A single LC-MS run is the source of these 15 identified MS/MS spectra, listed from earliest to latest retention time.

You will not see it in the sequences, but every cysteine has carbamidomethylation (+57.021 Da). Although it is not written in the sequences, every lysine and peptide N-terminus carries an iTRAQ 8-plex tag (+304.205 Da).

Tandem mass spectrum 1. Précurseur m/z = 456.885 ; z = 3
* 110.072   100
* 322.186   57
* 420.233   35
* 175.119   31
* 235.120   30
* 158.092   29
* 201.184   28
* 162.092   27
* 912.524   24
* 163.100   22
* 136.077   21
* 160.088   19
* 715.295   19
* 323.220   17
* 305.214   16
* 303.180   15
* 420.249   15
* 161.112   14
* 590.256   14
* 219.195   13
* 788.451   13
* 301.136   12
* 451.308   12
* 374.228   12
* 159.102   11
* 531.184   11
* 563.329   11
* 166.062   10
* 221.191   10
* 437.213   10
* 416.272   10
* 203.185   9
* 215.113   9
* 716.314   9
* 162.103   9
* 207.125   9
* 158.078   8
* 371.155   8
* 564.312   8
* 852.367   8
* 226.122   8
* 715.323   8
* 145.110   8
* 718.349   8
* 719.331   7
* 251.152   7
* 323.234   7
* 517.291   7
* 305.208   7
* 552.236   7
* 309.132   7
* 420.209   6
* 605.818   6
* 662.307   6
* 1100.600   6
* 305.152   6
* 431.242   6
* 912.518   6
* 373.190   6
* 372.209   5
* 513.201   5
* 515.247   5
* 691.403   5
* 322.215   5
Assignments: 175.119 = y1 +R, 322.186 = y2 +F, 437.213 = y3 +D, 552.236 = y4 +D, 715.295 = y5 +Y, 852.367 = y6 +H, 420.233 = b1 +D, 517.291 = b2 +P, 158.092 = y1-NH3, 531.184 = internal HYDD, 110.072 = imm H, 136.077 = imm Y, 305.214 = intact tag
Proposed peptide: DPHYDDFR (confidence 99%)
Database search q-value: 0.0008
Protein match: Ig-like domain-containing protein (LSR, A0ABI7YT38)
Protein positions: 546-553
Species: Felis catus
Order not shown by the fragments: none

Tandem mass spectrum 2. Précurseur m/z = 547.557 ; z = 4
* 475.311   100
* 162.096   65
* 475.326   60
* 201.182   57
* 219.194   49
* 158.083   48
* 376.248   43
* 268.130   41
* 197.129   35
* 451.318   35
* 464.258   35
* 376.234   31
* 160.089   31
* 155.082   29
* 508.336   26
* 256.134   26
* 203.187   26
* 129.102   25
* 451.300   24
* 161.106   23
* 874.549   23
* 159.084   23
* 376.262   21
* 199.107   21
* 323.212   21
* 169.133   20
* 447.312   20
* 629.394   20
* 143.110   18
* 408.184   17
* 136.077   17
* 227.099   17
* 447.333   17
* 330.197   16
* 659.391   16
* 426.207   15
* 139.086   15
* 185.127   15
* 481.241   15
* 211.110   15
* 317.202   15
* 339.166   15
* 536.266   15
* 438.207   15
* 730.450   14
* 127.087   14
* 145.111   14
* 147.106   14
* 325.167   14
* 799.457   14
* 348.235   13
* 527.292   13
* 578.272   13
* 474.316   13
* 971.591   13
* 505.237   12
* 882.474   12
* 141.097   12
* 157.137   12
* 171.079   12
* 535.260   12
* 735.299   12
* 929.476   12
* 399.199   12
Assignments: 451.318 = y1 +K, 376.248 = b1 +A, 475.311 = b2 +V, 629.394 = b4 +PG, 730.450 = b5 +T, 659.391 = y3-NH3, 799.457 = b6-H2O
Proposed peptide: AVPGTSTPSGPPSAQPK (confidence 90%)
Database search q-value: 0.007
Protein match: Epiplakin 1 (EPPK1, A0ABI7VST6)
Protein positions: 28-44
Species: Felis catus
Order not shown by the fragments: P3-G4, S6-P16

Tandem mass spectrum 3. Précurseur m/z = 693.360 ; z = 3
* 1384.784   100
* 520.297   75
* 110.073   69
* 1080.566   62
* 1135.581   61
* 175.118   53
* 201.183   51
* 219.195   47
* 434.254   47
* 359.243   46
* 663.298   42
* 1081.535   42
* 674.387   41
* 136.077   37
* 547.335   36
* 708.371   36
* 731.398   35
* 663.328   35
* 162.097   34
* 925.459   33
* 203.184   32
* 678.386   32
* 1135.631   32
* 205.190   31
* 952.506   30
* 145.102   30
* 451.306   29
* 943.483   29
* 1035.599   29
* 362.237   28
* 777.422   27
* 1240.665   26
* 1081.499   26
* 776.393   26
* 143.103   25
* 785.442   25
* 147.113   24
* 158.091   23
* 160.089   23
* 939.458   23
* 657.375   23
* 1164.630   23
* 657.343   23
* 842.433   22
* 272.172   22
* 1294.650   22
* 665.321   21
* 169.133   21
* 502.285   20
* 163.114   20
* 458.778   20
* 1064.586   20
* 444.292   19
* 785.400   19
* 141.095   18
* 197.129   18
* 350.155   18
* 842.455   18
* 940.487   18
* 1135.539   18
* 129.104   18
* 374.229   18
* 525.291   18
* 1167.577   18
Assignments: 175.118 = y1 +R, 663.328 = y7, 776.393 = y8 +L, 939.458 = y9 +Y, 1135.581 = y11 +PV, 520.297 = b2 +SQ, 657.343 = b3 +H, 785.400 = b4 +Q, 842.433 = b5 +G, 943.483 = b6 +T, 708.371 = b10(2+), 158.091 = y1-NH3, 502.285 = b2-H2O, 925.459 = b6-H2O, 110.073 = imm H, 136.077 = imm Y
Proposed peptide: SQHQGTPVYLGATAGMR (confidence 90%)
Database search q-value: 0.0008
Protein match: Ectonucleoside triphosphate diphosphohydrolase 1 (ENTPD1, A0ABI7WXF9)
Protein positions: 173-189
Species: Felis catus
Order not shown by the fragments: S1-Q2, P7-V8, G11-M16

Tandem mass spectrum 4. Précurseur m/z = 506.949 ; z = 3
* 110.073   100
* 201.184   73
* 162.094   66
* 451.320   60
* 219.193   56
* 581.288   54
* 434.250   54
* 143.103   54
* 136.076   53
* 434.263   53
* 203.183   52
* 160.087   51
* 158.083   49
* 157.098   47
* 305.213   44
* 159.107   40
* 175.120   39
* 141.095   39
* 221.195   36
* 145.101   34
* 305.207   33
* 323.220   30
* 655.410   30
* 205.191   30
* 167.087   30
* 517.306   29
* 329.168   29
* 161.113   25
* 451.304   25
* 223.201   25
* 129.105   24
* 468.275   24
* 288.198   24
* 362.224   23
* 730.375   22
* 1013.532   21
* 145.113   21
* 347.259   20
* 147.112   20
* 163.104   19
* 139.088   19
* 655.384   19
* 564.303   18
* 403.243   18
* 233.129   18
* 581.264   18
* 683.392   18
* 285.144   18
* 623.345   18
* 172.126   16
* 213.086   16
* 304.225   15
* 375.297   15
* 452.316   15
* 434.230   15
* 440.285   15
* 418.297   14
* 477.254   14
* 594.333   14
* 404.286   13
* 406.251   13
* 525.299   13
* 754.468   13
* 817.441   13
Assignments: 451.320 = y1 +K, 655.410 = y3 +FG, 754.468 = y4 +V, 434.250 = b1 +E, 581.288 = b2 +M(ox), 406.251 = a1, 305.213 = intact tag
Proposed peptide: EM(ox)PSVFGK (confidence 90%)
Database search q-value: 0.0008
Order not shown by the fragments: P3-S4, F6-G7

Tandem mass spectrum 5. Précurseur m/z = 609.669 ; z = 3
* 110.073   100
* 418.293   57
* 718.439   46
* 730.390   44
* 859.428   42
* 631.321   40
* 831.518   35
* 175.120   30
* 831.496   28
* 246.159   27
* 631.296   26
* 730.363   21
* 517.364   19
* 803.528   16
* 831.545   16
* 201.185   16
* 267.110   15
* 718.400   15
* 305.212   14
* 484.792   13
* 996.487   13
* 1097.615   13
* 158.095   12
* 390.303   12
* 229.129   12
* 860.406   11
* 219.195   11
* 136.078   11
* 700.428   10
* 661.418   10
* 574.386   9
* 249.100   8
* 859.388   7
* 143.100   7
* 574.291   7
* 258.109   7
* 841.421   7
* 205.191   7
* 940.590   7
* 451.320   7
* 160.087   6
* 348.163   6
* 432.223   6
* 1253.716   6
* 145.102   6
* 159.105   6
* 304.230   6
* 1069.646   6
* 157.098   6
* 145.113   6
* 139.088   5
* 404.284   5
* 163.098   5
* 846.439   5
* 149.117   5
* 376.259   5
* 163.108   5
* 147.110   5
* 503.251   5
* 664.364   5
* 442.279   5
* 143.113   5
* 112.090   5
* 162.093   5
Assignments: 175.120 = y1 +R, 246.159 = y2 +A, 432.223 = y4 +GE, 503.251 = y5 +A, 574.291 = y6 +A, 631.321 = y7 +G, 730.390 = y8 +V, 859.428 = y9 +E, 996.487 = y10 +H, 418.293 = b1 +L, 517.364 = b2 +V, 574.386 = b3 +G, 661.418 = b4 +S, 718.439 = b5 +G, 831.518 = b6 +L, 484.792 = b7(2+) +H, 1097.615 = b8 +E, 1253.716 = b10 +VG, 158.095 = y1-NH3, 229.129 = y2-NH3, 841.421 = y9-H2O, 700.428 = b5-H2O, 390.303 = a1, 803.528 = a6, 157.098 = internal VG, 249.100 = internal HE-H2O, 258.109 = internal AGE, 267.110 = internal HE, 110.073 = imm H, 305.212 = intact tag
Proposed peptide: LVGSGLHEVGAAGEAR (confidence 99%)
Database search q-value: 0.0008
Protein match: Elastin microfibril interfacer 1 (EMILIN1, A0ABI7XES5)
Protein positions: 519-534
Species: Felis catus
Order not shown by the fragments: G13-E14

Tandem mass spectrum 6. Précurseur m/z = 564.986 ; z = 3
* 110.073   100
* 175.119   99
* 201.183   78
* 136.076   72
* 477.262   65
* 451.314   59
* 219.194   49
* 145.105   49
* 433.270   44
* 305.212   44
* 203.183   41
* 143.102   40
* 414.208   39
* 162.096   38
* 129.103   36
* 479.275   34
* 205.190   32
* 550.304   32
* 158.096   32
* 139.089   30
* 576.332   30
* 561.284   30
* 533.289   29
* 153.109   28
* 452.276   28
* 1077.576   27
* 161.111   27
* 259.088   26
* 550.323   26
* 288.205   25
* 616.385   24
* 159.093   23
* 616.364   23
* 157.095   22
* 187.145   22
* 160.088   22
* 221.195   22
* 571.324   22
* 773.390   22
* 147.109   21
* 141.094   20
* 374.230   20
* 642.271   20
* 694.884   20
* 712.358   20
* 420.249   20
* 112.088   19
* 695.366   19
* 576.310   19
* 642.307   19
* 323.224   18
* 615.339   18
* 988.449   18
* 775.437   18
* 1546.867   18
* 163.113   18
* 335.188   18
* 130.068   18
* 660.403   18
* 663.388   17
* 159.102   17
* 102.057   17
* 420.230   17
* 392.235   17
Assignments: 175.119 = y1 +R, 288.205 = y2 +L, 616.385 = y5 +VQT, 479.275 = b2 +SS, 550.304 = b3 +A, 663.388 = b4 +L, 1077.576 = b7 +REE, 112.088 = imm R-NH3, 305.212 = intact tag
Proposed peptide: SSALREEVQTLR (confidence 90%)
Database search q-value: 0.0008
Protein match: Nuclear mitotic apparatus protein 1 N-terminal hook domain-containing protein (NUMA1, A0ABI8A9V2)
Protein positions: 1297-1308
Species: Felis catus
Order not shown by the fragments: S1-S2, R5-E7, V8-T10

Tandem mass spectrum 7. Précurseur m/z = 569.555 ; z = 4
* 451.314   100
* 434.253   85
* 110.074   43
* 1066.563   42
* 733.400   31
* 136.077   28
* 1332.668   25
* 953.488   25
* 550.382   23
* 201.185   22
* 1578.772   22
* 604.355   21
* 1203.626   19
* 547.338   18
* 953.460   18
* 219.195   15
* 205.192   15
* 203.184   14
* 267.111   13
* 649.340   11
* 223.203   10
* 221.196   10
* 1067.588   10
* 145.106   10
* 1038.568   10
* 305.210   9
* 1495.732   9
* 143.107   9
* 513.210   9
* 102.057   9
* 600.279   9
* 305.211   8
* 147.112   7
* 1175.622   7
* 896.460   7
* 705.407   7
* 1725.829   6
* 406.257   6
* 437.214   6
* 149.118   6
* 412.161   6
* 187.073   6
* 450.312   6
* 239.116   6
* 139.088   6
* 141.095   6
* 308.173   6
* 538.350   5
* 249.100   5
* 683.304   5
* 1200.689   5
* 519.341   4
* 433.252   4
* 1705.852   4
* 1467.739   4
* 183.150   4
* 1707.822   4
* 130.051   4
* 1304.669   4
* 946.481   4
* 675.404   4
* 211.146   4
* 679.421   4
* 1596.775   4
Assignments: 451.314 = y1 +K, 550.382 = y2 +V, 679.421 = y3 +E, 434.253 = b1 +E, 547.338 = b2 +L, 604.355 = b3 +G, 733.400 = b4 +E, 896.460 = b5 +Y, 953.488 = b6 +G, 1066.563 = b7 +L, 1203.626 = b8 +H, 1332.668 = b9 +E, 1495.732 = b10 +Y, 1596.775 = b11 +T, 1725.829 = b12 +E, 1578.772 = b11-H2O, 1707.822 = b12-H2O, 406.257 = a1, 519.341 = a2, 705.407 = a4, 1038.568 = a7, 1175.622 = a8, 1304.669 = a9, 1467.739 = a10, 308.173 = internal GLH, 437.214 = internal GLHE, 110.074 = imm H, 136.077 = imm Y, 305.211 = intact tag
Proposed peptide: ELGEYGLHEYTEVK (confidence 99%)
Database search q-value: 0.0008
Protein match: Aldehyde dehydrogenase domain-containing protein (ALDH1A1, A0ABI7Y9T4)
Protein positions: 477-490
Species: Felis catus
Order not shown by the fragments: none

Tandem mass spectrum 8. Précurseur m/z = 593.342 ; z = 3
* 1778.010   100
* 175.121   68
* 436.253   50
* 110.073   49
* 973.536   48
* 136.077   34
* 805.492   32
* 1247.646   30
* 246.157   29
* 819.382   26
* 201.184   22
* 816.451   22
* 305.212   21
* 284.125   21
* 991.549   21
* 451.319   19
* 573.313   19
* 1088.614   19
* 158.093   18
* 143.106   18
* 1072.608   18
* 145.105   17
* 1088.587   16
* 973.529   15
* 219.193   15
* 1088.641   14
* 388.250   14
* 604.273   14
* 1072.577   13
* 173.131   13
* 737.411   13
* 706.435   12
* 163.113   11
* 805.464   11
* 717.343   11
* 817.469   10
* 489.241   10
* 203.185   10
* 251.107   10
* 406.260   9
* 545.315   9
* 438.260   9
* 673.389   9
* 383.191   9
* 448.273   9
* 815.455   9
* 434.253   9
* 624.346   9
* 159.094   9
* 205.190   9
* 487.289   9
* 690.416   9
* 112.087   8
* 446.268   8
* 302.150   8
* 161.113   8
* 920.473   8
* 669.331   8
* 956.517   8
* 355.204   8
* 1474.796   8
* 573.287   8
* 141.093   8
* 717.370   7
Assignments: 175.121 = y1 +R, 446.268 = y4 +ATV, 706.435 = y6 +IF, 805.492 = y7 +V, 991.549 = y9 +AD, 1088.614 = y10 +P, 406.260 = b1 +T, 690.416 = b3 +QR, 973.536 = b6 +PAD, 1072.608 = b7 +V, 158.093 = y1-NH3, 673.389 = b3-NH3, 956.517 = b6-NH3, 1778.010 = prec, 284.125 = internal PAD, 383.191 = internal PADV, 112.087 = imm R-NH3, 305.212 = intact tag
Proposed peptide: TQRPADVIFATVR (confidence 99%)
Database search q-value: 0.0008
Protein match: DNA replication licensing factor MCM7 (MCM7, A0ABI7W5K8)
Protein positions: 654-666
Species: Felis catus
Order not shown by the fragments: Q2-R3, A5-D6, I8-F9, A10-V12

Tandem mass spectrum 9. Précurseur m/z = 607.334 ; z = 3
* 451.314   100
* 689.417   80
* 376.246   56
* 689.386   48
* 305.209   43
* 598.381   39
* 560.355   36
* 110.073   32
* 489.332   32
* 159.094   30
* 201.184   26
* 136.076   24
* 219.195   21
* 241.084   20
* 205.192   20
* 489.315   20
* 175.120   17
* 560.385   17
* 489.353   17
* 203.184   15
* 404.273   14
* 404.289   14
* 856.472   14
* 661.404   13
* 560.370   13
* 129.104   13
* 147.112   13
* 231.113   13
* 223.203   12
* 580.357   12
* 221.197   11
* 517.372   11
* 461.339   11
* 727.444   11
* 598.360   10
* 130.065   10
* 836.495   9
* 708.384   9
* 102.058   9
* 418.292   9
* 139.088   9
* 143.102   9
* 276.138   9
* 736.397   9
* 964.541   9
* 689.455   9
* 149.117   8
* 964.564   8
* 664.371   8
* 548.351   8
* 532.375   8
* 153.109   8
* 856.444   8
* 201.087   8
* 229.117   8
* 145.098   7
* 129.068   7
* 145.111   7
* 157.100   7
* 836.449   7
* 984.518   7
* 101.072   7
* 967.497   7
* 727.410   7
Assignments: 451.314 = y1 +K, 598.381 = y2 +F, 856.472 = y4 +EE, 984.518 = y5 +Q, 376.246 = b1 +A, 489.332 = b2 +L, 560.370 = b3 +A, 689.417 = b4 +E, 836.495 = b5 +F, 964.541 = b6 +Q, 967.497 = y5-NH3, 461.339 = a2, 532.375 = a3
Proposed peptide: ALAEFQEEFK (confidence 99%)
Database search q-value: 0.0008
Protein match: Tetraspanin (TSPAN8, A0ABI7WRJ1)
Protein positions: 141-150
Species: Felis catus
Order not shown by the fragments: none

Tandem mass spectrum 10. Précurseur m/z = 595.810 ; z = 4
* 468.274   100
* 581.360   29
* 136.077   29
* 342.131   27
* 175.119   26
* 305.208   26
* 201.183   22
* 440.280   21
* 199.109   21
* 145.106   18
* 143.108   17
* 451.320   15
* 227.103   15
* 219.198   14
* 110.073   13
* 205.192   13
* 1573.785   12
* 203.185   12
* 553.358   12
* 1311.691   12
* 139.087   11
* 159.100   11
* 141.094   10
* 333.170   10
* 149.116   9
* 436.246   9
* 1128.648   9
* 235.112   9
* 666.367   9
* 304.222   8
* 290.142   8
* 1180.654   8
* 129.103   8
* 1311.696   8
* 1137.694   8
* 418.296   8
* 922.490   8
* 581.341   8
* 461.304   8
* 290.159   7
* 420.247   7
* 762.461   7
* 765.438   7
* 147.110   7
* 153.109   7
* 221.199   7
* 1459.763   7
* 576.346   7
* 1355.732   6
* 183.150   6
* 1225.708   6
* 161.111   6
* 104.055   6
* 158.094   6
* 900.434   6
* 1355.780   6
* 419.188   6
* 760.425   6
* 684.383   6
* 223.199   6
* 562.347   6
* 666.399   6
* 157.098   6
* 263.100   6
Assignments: 175.119 = y1 +R, 290.142 = y2 +D, 419.188 = y3 +E, 1180.654 = y7, 1311.691 = y8 +M, 1573.785 = y10 +DF, 900.434 = y12(2+) +PE, 468.274 = b1 +Y, 581.360 = b2 +L, 922.490 = b5 +PED, 158.094 = y1-NH3, 440.280 = a1, 553.358 = a2, 342.131 = internal PED, 104.055 = imm M, 136.077 = imm Y
Proposed peptide: YLPEDFMESLKEDR (confidence 99%)
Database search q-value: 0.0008
Protein match: non-specific protein-tyrosine kinase (PTK2B, A0ABI7YF56)
Protein positions: 135-148
Species: Felis catus
Order not shown by the fragments: P3-E4, E8-K11

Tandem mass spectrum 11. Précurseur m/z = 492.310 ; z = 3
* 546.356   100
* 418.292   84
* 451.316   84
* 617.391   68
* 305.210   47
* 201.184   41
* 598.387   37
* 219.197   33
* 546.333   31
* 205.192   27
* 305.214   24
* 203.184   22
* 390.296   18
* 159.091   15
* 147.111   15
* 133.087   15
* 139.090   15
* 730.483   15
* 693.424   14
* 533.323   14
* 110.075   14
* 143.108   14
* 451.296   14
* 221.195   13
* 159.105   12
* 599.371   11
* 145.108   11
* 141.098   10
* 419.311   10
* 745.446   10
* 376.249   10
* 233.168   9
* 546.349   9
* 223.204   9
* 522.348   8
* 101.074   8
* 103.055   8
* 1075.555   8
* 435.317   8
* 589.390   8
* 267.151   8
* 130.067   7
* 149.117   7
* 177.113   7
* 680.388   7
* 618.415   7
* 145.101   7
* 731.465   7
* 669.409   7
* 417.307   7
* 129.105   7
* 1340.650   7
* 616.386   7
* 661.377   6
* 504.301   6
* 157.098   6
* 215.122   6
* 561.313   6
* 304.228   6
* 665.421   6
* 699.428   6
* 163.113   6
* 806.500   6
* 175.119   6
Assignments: 451.316 = y1 +K, 598.387 = y2 +F, 745.446 = y3 +F, 418.292 = b1 +L, 546.356 = b2 +Q, 617.391 = b3 +A, 730.483 = b4 +L, 599.371 = b3-H2O, 390.296 = a1, 589.390 = a3, 305.210 = intact tag
Proposed peptide: LQALFFK (confidence 99%)
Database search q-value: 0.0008
Protein match: Dishevelled associated activator of morphogenesis 2 (DAAM2, A0ABI7ZTY9)
Protein positions: 767-773
Species: Felis catus
Order not shown by the fragments: none

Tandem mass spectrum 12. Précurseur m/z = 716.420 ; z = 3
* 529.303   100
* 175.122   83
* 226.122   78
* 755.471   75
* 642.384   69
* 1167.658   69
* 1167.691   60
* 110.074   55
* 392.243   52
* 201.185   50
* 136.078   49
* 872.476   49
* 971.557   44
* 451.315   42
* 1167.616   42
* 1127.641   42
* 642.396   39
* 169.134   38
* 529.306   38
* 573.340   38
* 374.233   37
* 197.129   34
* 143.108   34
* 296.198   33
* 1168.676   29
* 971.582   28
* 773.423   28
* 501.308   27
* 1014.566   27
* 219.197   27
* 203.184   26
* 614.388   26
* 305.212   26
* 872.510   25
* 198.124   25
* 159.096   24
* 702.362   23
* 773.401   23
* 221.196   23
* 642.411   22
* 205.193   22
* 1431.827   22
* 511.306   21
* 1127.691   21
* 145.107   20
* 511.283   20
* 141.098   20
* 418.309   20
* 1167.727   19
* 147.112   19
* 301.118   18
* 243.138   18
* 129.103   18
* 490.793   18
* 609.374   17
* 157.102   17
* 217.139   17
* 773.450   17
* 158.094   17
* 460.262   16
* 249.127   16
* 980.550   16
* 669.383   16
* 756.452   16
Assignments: 175.122 = y1 +R, 573.340 = y5, 773.423 = y7 +AE, 872.476 = y8 +V, 971.557 = y9 +V, 1167.658 = y11 +PV, 392.243 = b1 +S, 529.303 = b2 +H, 642.384 = b3 +I, 755.471 = b4 +L, 490.793 = b6(2+) +PQ, 158.094 = y1-NH3, 501.308 = a2, 614.388 = a3, 296.198 = internal PVV, 110.074 = imm H, 305.212 = intact tag
Proposed peptide: SHILPQPVVVAELLGDR (confidence 99%)
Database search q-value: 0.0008
Protein match: URB1 ribosome biogenesis homolog (URB1, A0ABI7XT18)
Protein positions: 2321-2337
Species: Felis catus
Order not shown by the fragments: P5-Q6, P7-V8, A11-E12, L13-D16

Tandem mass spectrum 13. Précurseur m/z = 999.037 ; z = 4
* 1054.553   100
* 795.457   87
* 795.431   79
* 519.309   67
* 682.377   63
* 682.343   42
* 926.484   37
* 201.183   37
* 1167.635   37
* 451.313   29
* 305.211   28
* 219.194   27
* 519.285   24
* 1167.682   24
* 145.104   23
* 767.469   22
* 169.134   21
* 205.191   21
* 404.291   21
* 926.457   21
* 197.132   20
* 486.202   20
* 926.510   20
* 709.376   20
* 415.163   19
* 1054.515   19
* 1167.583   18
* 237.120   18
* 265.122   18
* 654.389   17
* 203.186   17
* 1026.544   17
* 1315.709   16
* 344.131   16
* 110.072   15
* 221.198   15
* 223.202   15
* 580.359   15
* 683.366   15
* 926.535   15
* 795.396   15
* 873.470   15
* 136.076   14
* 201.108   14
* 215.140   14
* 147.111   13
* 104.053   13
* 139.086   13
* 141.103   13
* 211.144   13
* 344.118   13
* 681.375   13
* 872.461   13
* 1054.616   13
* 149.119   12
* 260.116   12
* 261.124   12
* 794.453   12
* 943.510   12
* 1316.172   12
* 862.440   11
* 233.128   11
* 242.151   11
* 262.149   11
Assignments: 451.313 = y1 +K, 580.359 = y2 +E, 872.461 = y4 +YE, 1315.709 = y17(2+), 519.309 = b2 +VD, 682.377 = b3 +Y, 795.457 = b4 +I, 926.484 = b5 +M, 1054.553 = b6 +Q, 1167.635 = b7 +L, 654.389 = a3, 415.163 = internal PMDA, 486.202 = internal PMDAA, 104.053 = imm M, 136.076 = imm Y, 305.211 = intact tag, 873.470 = y4 isotope
Proposed peptide: VDYIMQLPVPMDAALNKEELLEYEEK (confidence 90%)
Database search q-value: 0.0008
Protein match: Triosephosphate isomerase (USP5, A0ABI7XRR2)
Protein positions: 516-541
Species: Felis catus
Order not shown by the fragments: V1-D2, P8-V9, P10-E22, Y23-E24

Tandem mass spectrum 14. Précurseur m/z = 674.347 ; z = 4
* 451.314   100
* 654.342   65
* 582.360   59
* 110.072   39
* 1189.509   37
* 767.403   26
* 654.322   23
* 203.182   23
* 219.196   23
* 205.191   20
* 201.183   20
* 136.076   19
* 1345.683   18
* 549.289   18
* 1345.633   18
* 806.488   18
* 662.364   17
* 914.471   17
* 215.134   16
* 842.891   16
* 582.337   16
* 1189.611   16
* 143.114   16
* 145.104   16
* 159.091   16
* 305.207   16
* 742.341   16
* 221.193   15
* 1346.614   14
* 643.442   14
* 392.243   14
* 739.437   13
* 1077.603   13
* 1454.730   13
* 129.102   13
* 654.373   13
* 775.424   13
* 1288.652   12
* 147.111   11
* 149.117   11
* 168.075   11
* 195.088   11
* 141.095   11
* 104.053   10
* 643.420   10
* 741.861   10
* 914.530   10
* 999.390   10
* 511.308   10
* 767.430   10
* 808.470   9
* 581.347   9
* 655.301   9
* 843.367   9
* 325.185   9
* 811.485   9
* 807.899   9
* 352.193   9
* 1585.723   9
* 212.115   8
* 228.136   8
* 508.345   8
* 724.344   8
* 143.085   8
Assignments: 451.314 = y1 +K, 582.360 = y2 +M, 392.243 = b1 +S, 654.342 = b3 +FD, 767.430 = b4 +I, 1345.633 = b9, 741.861 = b10(2+) +H, 842.891 = b12(2+) +MA, 104.053 = imm M, 110.072 = imm H
Proposed peptide: SFDIFCDVGHMALDSLMK (confidence 90%)
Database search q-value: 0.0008
Protein match: Cytochrome P450 family 4 subfamily B member 1 (CYP4B1, A0ABI8AAX3)
Protein positions: 177-194
Species: Felis catus
Order not shown by the fragments: F2-D3, F5-G9, M11-A12, L13-L16

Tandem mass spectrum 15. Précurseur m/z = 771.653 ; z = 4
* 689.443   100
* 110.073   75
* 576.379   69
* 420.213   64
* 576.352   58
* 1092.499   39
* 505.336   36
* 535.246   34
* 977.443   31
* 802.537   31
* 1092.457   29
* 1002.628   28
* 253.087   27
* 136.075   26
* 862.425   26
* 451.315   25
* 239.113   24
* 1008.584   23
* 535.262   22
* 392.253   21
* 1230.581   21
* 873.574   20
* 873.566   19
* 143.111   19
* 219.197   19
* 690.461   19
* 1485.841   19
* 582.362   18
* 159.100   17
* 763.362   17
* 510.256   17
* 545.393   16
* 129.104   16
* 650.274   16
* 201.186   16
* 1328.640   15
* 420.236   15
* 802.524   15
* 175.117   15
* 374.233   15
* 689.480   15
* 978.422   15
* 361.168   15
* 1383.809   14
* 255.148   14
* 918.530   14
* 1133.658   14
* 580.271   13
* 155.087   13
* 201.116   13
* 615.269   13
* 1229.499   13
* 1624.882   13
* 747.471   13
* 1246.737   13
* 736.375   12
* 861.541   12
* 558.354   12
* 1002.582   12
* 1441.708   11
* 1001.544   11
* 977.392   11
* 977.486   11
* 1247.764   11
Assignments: 175.117 = y1 +R, 420.213 = y4 +ASS, 535.246 = y5 +D, 650.274 = y6 +D, 763.362 = y7 +I, 862.425 = y8 +V, 977.443 = y9 +D, 1092.499 = y10 +D, 615.269 = y11(2+) +H, 1441.708 = y13 +LV, 505.336 = b2 +SI, 689.443 = b4 +AL, 802.537 = b5 +I, 873.574 = b6 +A, 1002.628 = b7 +E, 1133.658 = b8 +M, 1246.737 = b9 +I, 1383.809 = b10 +H, 558.354 = b3-H2O, 1624.882 = b13-H2O, 239.113 = internal HT, 110.073 = imm H
Proposed peptide: SIALIAEMIHTASLVHDDVIDDASSR (confidence 99%)
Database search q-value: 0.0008
Protein match: Decaprenyl diphosphate synthase subunit 1 (PDSS1, A0ABI7YPL2)
Protein positions: 157-182
Species: Felis catus
Order not shown by the fragments: S1-I2, A3-L4, T11-S13, L14-V15, A23-S25

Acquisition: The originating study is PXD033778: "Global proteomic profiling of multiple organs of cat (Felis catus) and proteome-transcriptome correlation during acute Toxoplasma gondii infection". Species sampled: Felis catus. Sample conditions: time: 7 days post-infection. Digestion enzyme: trypsin. Analysis was carried out on TripleTOF 5600.